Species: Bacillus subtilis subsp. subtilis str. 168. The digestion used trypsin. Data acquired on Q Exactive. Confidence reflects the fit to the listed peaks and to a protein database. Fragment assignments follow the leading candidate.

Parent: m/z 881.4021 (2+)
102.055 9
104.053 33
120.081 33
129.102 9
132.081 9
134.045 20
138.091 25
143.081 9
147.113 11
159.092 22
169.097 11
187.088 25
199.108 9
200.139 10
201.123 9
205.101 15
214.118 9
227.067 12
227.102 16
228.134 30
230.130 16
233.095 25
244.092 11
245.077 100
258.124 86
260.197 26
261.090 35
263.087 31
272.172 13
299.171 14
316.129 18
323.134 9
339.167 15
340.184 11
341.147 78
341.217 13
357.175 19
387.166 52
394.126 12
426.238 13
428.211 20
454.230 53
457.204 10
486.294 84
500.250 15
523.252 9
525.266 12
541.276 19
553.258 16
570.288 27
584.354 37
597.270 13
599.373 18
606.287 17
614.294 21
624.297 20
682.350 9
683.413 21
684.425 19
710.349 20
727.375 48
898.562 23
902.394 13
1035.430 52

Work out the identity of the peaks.
imm E = 102.055, imm M = 104.053, y1 = 134.045, imm W = 159.092, a2 = 230.130, int. AGD = 244.092, y2-H2O = 245.077, b2 = 258.124, y2 = 263.087, int. ELN-H2O = 339.167, int. PAGD = 341.147, int. LNL = 341.217, int. ELN = 357.175, b3 = 387.166, y3 = 394.126, int. PAGDL = 454.230, b4 = 500.250, b5-NH3 = 597.270, b5 = 614.294, b6-NH3 = 710.349, b6 = 727.375, y10 = 1035.430

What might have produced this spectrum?
AWELNLPAGDLSTMED
ID confidence: 0.99